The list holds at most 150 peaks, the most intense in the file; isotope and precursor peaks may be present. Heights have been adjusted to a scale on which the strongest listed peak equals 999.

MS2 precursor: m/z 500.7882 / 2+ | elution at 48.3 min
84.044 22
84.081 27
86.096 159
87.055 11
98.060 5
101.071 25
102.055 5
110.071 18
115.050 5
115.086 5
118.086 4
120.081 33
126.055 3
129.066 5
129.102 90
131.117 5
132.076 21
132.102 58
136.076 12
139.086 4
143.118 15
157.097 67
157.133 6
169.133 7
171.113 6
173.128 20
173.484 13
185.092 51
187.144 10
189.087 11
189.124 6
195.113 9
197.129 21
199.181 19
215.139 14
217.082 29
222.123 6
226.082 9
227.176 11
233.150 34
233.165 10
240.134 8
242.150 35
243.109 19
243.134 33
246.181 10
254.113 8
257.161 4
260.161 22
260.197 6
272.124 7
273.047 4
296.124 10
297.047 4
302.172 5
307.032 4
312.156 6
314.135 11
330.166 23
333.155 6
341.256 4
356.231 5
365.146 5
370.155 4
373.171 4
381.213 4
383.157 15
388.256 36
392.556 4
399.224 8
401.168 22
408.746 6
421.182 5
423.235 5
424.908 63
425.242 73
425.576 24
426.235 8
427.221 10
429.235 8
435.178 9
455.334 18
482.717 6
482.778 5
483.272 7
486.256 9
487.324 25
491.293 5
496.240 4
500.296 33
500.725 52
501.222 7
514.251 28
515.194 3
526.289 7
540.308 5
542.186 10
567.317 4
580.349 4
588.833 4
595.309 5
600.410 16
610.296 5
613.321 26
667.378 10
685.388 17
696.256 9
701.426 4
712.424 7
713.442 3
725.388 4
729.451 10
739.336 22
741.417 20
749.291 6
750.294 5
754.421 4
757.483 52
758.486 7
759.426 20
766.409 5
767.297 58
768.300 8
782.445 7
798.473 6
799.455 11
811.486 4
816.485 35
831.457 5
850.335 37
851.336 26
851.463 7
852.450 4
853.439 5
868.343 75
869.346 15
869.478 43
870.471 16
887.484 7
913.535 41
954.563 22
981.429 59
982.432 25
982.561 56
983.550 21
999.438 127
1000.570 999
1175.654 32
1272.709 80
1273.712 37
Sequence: SPSEIVKQI
Conf.: probable
PTMs: none
Precursor error: +1.8 ppm
Intensity explained: 52%
Protein: Small ribosomal subunit protein uS10 (RPS20, P60866)
Protein positions: 93-101
Precursor neutral mass: 999.562 Da
Residues the ladder does not order: none
Assignments:
- 84.04: immonium E-H2O
- 84.08: immonium K-NH3
- 86.10: immonium L/I
- 101.07: immonium Q
- 102.06: immonium E
- 132.10: y1
- 157.10: a2
- 185.09: b2
- 242.15: y2-H2O
- 243.13: y2-NH3
- 254.11: b3-H2O
- 260.16: y2
- 272.12: b3
- 296.12: PSE-H2O internal
- 312.16: SEI-H2O internal
- 314.14: PSE internal
- 330.17: SEI internal
- 341.26: IVK internal
- 356.23: VKQ internal
- 373.17: a4
- 383.16: b4-H2O
- 388.26: y3
- 401.17: b4
- 408.75: y7++
- 426.24: b8-H2O++
- 427.22: PSEI internal
- 429.24: SEIV internal
- 486.26: a5
- 487.32: y4
- 496.24: b5-H2O
- 514.25: b5
- 526.29: PSEIV internal
- 595.31: b6-H2O
- 600.41: y5
- 613.32: b6
- 712.42: y6-NH3
- 729.45: y6
- 741.42: b7
- 798.47: y7-H2O
- 799.46: y7-NH3
- 816.49: y7
- 851.46: b8-H2O
- 852.45: b8-NH3
- 869.48: b8
- 913.54: y8
- 1000.57: precursor

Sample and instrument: Source organism: Homo sapiens. Conditions of this sample: run type: fraction series; strain: SK-N-MC expressing HLA-A*02:01; material: cells; health: Ewing sarcoma; treatment: untreated; extract: HLA class I peptides (bb7.2 immunoprecipitation); fraction: 7. Digestion: none; peptides measured without protease treatment. The experiment used Orbitrap Fusion as its mass spectrometer.